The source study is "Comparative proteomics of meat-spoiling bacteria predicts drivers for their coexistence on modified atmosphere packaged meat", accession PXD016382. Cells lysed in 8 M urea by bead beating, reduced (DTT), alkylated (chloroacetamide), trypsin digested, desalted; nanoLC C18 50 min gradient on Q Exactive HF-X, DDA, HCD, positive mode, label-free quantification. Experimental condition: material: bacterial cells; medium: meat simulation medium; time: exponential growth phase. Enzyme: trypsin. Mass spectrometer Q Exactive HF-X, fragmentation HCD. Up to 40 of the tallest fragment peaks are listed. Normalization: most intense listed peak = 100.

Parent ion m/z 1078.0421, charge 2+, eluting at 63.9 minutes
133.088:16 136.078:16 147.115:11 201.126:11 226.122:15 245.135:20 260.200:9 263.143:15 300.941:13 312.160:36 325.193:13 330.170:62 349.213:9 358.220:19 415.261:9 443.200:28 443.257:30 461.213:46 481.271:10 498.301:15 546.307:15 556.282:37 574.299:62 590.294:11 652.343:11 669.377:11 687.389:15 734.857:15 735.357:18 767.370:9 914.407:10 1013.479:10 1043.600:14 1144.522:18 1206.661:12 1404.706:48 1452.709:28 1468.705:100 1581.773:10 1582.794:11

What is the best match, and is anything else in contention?
#1 ISELMLPQVMVM[+15.9949]DMTATTK [confident, 98%]

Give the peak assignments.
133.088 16 ?
136.078 16 ?
147.115 11 y1
201.126 11 b2
226.122 15 PQ internal
245.135 20 LM internal
260.200 9 ?
263.143 15 ?
300.941 13 ?
312.160 36 b3-H2O
325.193 13 PQV internal
330.170 62 b3
349.213 9 y3
358.220 19 LML internal
415.261 9 a4
443.200 28 ?
443.257 30 b4
461.213 46 SELM internal
481.271 10 ?
498.301 15 ?
546.307 15 a5
556.282 37 b5-H2O
574.299 62 b5
590.294 11 ?
652.343 11 y6
669.377 11 b6-H2O
687.389 15 b6
734.857 15 y13(2+)
735.357 18 y13(2+)+i
767.370 9 y7
914.407 10 y8
1013.479 10 y9
1043.600 14 ?
1144.522 18 y10
1206.661 12 ?
1404.706 48 y13-CH4SO
1452.709 28 ?
1468.705 100 y13
1581.773 10 ?
1582.794 11 ?

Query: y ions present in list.
y1, y3, y6, y7, y8, y9, y10 and y13.